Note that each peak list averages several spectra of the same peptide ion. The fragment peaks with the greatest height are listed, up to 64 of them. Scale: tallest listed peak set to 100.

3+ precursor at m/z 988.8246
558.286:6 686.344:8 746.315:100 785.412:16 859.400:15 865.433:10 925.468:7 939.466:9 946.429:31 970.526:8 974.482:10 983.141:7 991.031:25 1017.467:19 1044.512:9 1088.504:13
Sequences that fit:
1. MVVVEQVGKPVLGYDDFAASLPANEC(+57.02)R | 90%
PTMs: carbamidomethylation on C26; Elemental formula: C130H206N34O41S2; Explained intensity: 86%; Backbone bonds with an ion: 10 of 26; Order not fixed by the main ion series: M1-E5, G8-K9, P10-D16, P22-R27
Fragment ions:
558.29  b5
686.34  b6
746.32  y6
785.41  b7
859.40  y7
865.43  b16(2+)
946.43  y8
970.53  b9
974.48  b18(2+)
983.14  parent-17(3+)
1017.47  y9
1044.51  b20-18(2+)
1088.50  y10

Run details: Species: Zea mays. Fragmentation used: CID.